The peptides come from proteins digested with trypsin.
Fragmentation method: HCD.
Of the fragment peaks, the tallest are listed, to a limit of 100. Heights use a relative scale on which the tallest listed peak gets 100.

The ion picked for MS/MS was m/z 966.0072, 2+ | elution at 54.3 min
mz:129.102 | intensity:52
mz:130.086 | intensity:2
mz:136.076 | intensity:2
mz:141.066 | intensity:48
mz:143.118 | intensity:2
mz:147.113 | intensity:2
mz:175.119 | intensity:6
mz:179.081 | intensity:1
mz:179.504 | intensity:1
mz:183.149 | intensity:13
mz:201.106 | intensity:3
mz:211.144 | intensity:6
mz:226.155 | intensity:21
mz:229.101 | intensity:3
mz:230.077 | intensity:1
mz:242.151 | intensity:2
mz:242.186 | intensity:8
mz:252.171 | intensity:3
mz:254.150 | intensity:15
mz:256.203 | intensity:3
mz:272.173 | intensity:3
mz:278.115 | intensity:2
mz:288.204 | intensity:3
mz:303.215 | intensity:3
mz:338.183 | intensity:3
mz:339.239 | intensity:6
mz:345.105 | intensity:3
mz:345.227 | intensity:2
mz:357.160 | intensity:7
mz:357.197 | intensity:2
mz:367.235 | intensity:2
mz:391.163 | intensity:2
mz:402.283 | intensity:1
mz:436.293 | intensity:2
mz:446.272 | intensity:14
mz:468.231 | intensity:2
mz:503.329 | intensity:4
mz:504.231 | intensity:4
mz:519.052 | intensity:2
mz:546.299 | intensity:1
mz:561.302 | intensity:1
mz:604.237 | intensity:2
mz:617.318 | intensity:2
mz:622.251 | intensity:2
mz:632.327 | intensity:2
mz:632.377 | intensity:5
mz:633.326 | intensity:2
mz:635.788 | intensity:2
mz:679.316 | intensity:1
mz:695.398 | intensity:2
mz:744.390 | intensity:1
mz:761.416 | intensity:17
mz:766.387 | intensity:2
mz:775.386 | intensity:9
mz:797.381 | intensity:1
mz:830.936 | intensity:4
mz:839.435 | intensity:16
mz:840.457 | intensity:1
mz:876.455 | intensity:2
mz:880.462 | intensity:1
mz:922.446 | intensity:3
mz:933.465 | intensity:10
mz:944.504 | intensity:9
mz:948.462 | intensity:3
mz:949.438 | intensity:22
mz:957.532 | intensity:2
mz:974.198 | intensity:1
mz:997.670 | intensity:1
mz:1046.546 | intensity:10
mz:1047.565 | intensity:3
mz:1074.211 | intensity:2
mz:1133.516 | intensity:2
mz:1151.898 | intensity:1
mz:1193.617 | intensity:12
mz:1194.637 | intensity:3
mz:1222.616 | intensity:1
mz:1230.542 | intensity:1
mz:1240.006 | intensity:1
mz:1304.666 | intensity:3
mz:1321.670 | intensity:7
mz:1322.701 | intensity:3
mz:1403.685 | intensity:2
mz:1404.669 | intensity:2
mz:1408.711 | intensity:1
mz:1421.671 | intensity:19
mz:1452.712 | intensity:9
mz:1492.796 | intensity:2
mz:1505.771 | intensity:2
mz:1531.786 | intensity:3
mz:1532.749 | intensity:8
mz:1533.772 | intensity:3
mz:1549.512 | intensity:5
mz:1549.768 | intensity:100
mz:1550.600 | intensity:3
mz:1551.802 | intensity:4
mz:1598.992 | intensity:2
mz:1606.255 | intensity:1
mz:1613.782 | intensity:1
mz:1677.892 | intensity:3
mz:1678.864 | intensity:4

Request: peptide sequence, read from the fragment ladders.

Taking the precursor at m/z 966.0072 with its charge of 2+, we get a neutral mass of 1930.000 Da.

We read the y series from the C-terminus, starting from water plus a proton (19.018):
y1 147.113: +128.095 = K
y2 303.215: +156.102 = R
y3 402.283: +99.068 = V
y4 503.329: +101.046 = T
y5 632.377: +129.048 = E
y6 761.416: +129.039 = E
y8 933.465: +172.049 = perhaps D + G (order unknown)
y9 1046.546: +113.081 = L/I
y10 1193.617: +147.071 = F
y11 1321.670: +128.053 = Q
y12 1452.712: +131.042 = M
y13 1549.768: +97.056 = P
Intact peptide (MH+) less the final y ion: 381.24 = an open gap

b series read N-terminus first; origin at a proton (1.007):
b1 141.066: +140.059 = P with the terminal +43.01
b2 254.150: +113.084 = L/I

Between the cleavages of b 254.150 and y 1549.768, by the precursor mass: 128.10 = K

Reading, N- to C-terminus: [Carbamyl]-PLKPMQFL{172.049}EETVRK (unresolved stretches are given as masses). Leu and Ile weigh the same, so both are written L.

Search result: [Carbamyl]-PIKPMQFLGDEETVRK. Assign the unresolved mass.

172.049 = GD (calculated 172.048)
Its calculated mass is 1929.998 Da, and the precursor gives 1930.000.

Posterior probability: 0.99
Matched peaks:
| m/z | ion |
|---|---|
| 129.102 | y1-H2O |
| 130.086 | y1-NH3 |
| 141.066 | b1 |
| 147.113 | y1 |
| 201.106 | int. PM-CO |
| 226.155 | a2 |
| 229.101 | int. PM |
| 242.186 | int. IK |
| 254.150 | b2 |
| 303.215 | y2 |
| 339.239 | int. IKP |
| 357.160 | int. PMQ |
| 357.197 | int. KPM |
| 402.283 | y3 |
| 503.329 | y4 |
| 504.231 | int. PMQF |
| 632.377 | y5 |
| 744.390 | y6-NH3 |
| 761.416 | y6 |
| 766.387 | y13-H2O²⁺ |
| 775.386 | y13²⁺ |
| 839.435 | y14²⁺ |
| 933.465 | y8 |
| 1046.546 | y9 |
| 1193.617 | y10 |
| 1321.670 | y11 |
| 1452.712 | y12 |
| 1532.749 | y13-NH3 |
| 1549.768 | y13 |